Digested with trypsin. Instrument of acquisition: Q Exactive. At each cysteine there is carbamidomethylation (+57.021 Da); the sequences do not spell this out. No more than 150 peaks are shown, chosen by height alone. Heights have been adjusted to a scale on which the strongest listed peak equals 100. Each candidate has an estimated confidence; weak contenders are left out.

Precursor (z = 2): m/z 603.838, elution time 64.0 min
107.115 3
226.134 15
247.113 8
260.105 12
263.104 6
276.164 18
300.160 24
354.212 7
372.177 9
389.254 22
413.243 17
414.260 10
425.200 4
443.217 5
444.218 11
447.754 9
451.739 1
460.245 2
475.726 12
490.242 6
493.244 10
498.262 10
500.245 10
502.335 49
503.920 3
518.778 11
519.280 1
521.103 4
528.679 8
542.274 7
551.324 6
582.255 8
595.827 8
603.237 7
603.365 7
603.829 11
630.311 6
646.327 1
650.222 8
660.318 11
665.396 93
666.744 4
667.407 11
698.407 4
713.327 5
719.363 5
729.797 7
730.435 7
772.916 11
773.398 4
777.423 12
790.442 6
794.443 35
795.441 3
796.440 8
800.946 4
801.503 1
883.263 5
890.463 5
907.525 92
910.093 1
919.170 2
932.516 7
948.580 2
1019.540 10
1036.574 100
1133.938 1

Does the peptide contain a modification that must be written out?
No, none.

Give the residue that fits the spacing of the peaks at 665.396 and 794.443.
A residue mass of 129.043, that of glutamate (E), matches the observed gap of 129.047.

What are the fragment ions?
276.164: y2 +TR | 389.254: y3 +L | 502.335: y4 +L | 665.396: y5 +Y | 794.443: y6 +E | 907.525: y7 +L | 1036.574: y8 +E | 518.778: y8(2+) | 300.160: b3 +AVE | 413.243: b4 +L | 542.274: b5 +E | 777.423: y6-NH3 | 1019.540: y8-NH3 | 372.177: ELE internal | 519.280: LEYL internal | 795.441: y6 iso1

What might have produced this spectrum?
AVELEYLLTR [99%]

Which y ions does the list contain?
y2, y3, y4, y5, y6, y7 and y8.

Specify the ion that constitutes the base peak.
That peak, m/z 1036.574, is y8: the last 8 residues (ELEYLLTR), charge 1+.

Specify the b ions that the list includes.
b3, b4 and b5.

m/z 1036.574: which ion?
Identity of m/z 1036.574: y8 - the last 8 residues (ELEYLLTR), charge 1+.